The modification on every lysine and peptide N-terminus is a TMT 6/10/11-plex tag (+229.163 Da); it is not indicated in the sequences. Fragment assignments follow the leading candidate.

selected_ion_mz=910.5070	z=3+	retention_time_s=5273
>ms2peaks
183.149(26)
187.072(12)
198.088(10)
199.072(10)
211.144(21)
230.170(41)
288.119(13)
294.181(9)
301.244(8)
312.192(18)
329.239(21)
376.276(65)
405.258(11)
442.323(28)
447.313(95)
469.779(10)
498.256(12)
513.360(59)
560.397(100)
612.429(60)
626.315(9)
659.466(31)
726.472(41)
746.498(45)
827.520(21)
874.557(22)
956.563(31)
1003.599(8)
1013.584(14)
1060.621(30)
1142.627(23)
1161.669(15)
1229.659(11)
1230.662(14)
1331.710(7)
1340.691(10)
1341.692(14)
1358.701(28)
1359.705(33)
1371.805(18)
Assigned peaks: y1 = 376.276, y2 = 447.313, y3 = 560.397, y4 = 659.466, y5 = 746.498, y6 = 874.557, y7 = 1003.599, y8 = 1060.621, y9 = 1161.669, y11 = 1371.805, b1 = 329.239, b2 = 442.323, b3 = 513.360, b4 = 612.429, b5 = 726.472, b6 = 827.520, b7 = 956.563, b8 = 1013.584, b9 = 1142.627, b10 = 1229.659, b11 = 1358.701, b11-H2O = 1340.691, a1 = 301.244, int(PL-CO) = 183.149, int(EG) = 187.072, int(PL) = 211.144, int(TEG) = 288.119, int(PLT-H2O) = 294.181, int(PLT) = 312.192, int(PLTGE) = 498.256, int(PLTGEQ) = 626.315, whole tag = 230.170, b10 iso1 = 1230.662, b11-H2O iso1 = 1341.692, b11 iso1 = 1359.705
Proposed sequence: VLAVNTEGESEPLTGEQSVIAK (99%)
Mods: only the fixed ones
Calculated monoisotopic mass: 2728.4900 Da
Explained intensity: 95%
Bond coverage: 20 of 21
Source protein: Bent, isoform F (bt, D1YSG0)
Position in protein: 4258-4279
Species: Drosophila melanogaster

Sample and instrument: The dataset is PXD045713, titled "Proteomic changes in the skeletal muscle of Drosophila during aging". Sample organism: Drosophila melanogaster. Enzyme used for proteolysis: trypsin. The instrument in this experiment was Orbitrap Fusion; ions were fragmented by HCD.